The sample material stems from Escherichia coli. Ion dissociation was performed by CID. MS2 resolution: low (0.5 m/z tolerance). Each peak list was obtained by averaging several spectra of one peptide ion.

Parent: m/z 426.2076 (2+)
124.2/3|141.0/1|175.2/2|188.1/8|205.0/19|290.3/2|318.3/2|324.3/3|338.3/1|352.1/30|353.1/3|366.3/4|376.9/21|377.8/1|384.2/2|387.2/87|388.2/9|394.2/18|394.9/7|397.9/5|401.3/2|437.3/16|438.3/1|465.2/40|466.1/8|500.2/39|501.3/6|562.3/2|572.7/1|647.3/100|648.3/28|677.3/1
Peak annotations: 387.2 (y3); 500.2 (y4); 647.3 (y5); 397.9 (y6²⁺); 205.0 (b2); 352.1 (b3); 465.2 (b4); 562.3 (b5); 677.3 (b6); 188.1 (b2-NH3); 353.1 (b3 M+1); 388.2 (y3 M+1); 466.1 (b4 M+1); 501.3 (y4 M+1); 648.3 (y5 M+1)
Best hit: GM[+15.9949]FLPDR [confident]
Modified residues: oxidation on M2 | Cleavages seen: 6 of 6 | Source protein: Methionine--tRNA ligase (metG, P00959) | Protein's organism: Escherichia coli | Order taken from the database: none